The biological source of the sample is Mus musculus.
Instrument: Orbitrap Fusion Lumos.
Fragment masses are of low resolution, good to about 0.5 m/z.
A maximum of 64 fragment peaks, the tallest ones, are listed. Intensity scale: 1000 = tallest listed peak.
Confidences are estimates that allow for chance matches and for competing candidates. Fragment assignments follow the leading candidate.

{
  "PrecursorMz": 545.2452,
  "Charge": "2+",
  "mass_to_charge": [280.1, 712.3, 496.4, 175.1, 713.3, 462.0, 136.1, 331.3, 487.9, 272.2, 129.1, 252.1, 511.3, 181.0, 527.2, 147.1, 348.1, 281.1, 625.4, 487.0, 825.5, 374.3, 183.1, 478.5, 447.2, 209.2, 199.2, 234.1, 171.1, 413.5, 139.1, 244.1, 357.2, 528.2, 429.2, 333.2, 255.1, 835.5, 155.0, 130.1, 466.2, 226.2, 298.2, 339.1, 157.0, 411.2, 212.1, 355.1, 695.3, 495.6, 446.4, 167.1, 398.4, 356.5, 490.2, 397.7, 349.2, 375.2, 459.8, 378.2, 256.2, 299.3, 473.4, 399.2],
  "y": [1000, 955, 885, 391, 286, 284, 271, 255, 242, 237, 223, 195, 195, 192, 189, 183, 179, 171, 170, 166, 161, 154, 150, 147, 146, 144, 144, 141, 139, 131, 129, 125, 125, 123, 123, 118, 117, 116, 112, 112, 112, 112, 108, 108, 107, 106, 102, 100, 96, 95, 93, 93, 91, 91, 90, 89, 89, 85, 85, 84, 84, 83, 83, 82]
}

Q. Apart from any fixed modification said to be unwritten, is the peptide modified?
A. Modified: yes (phosphorylation on S1).

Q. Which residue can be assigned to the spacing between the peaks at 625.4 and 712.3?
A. Here the gap is 86.9, a match for serine (S) with its residue mass of 87.0.

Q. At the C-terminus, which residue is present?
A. Arginine, R.

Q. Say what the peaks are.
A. 175.1 [y1 +R]; 374.3 [y3 +AQ]; 511.3 [y4 +H]; 625.4 [y5 +N]; 712.3 [y6 +S]; 825.5 [y7 +L]; 378.2 [b3 +S(ph)PL]; 167.1 [b2-H3PO4]; 280.1 [b3-H3PO4]; 447.2 [b4-H2O]; 496.4 [precursor-H3PO4++]; 713.3 [y6 isotope]

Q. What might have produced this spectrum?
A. S(ph)PLSNHAQR
Confidence: 0.99
Alternatives: none found

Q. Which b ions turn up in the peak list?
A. b3.

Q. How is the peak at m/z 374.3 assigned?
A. The ion at m/z 374.3 is y3, corresponding to the last 3 residues (AQR), charge 1+.